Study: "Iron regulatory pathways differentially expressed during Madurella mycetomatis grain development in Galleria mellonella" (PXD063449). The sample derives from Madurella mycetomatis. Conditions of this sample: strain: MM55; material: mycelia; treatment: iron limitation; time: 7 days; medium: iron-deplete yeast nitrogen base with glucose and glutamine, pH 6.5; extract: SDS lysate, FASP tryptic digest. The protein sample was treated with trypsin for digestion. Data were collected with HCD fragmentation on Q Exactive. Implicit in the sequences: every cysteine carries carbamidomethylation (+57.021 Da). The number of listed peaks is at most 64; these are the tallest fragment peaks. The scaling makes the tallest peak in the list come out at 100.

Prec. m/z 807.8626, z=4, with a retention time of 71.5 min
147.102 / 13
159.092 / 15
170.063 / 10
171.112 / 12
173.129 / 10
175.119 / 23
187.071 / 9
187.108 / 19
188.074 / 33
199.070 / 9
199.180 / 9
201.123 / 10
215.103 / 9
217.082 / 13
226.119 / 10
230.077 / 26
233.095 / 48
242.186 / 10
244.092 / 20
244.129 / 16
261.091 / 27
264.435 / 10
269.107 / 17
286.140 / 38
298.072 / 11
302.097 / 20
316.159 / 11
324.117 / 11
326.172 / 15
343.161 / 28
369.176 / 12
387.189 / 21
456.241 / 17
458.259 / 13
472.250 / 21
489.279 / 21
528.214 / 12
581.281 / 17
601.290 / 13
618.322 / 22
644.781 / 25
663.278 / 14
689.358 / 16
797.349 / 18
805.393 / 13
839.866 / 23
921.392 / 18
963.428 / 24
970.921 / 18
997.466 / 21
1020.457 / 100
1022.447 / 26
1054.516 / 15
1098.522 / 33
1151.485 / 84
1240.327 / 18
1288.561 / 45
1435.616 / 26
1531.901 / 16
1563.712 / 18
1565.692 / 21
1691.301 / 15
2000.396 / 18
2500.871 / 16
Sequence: MEDGLIKDGLTDVYDQFHMGNCAENTVR - 90%
Modifications: only the fixed ones
Molecular formula: C135H210N38O48S3
Calculated monoisotopic mass: 3227.4322 Da
Precursor error: -3.4 ppm
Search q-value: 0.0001
Protein: acetyl-CoA C-acetyltransferase (MMYC01_200126, A0A150ASQ6)
Peak annotations: {"171.112": "int GL", "173.129": "int TV-CO", "175.119": "y1", "187.108": "int DV-CO", "199.070": "int TD-H2O", "201.123": "int TV", "215.103": "int DV", "217.082": "int TD", "233.095": "a2", "242.186": "int IK", "244.092": "int DQ", "244.129": "int KD", "261.091": "b2", "269.107": "int HM", "286.140": "int DGL", "302.097": "int EDG", "387.189": "int DGLT", "472.250": "y4-NH3", "489.279": "y4", "528.214": "b5-H2O", "601.290": "y5-NH3", "618.322": "y5", "644.781": "y11^2", "689.358": "y6", "839.866": "y14^2", "921.392": "y15^2", "963.428": "y8", "970.921": "y16^2", "1020.457": "y9", "1054.516": "b10-H2O", "1151.485": "y10", "1288.561": "y11", "1435.616": "y12"}